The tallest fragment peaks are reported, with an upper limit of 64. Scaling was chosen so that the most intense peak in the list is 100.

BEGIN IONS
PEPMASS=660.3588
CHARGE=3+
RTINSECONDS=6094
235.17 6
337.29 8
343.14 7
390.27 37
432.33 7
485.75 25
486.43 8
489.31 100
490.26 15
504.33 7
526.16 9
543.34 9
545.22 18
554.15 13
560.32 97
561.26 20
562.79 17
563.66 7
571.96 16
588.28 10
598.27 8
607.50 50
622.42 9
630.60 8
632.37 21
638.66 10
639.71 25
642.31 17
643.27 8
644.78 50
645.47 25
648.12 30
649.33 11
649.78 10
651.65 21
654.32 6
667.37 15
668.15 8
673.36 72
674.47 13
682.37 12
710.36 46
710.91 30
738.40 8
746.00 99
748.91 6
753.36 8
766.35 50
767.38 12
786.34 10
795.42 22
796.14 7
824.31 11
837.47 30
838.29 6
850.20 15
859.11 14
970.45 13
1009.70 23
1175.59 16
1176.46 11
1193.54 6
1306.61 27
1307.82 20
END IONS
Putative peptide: YVGYAIVAGDPSILAVNTR (confidence 0.99)
Modified residues: none | Elemental formula: C90H143N23O27 | Theoretical neutral mass: 1978.0524 Da | Error: +1.1 ppm | Cleavages seen: 11 of 18 | Neutral mass: 1978.055 Da | Order not shown by the fragments: Y1-V2, G3-Y4, A5-I6, G9-D10, P11-S12, N17-R19
Peak annotations: 235.17 a2; 337.29 y6^2+; 390.27 y3; 485.75 y9^2+; 489.31 y4; 490.26 y4 isotope; 543.34 y10^2+ or y5-NH3; 554.15 b5 or b11^2+; 560.32 y5; 561.26 y5 isotope; 562.79 y11-H2O^2+; 571.96 y11^2+; 588.28 b12-H2O^2+; 598.27 y12-H2O^2+; 607.50 y12^2+; 644.78 b13-H2O^2+; 667.37 b6; 673.36 y6; 674.47 y6 isotope; 710.36 b14^2+; 738.40 a7; 746.00 b15^2+; 748.91 y15^2+; 766.35 b7; 767.38 b7 isotope; 795.42 b16^2+; 837.47 b8; 838.29 b8 isotope; 850.20 y17-H2O^2+; 859.11 y17^2+; 970.45 y9; 1175.59 b12-H2O; 1176.46 b12-H2O isotope; 1193.54 b12; 1306.61 b13

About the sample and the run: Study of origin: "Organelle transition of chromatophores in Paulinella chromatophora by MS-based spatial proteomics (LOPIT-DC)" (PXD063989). The sample was prepared from Paulinella chromatophora. Sample conditions: material: cells; channels: 10 differential centrifugation fractions plus whole cell lysate. Proteins were digested with trypsin. Measured on Orbitrap Fusion Lumos (CID). Fragment m/z values are accurate only to about 0.5.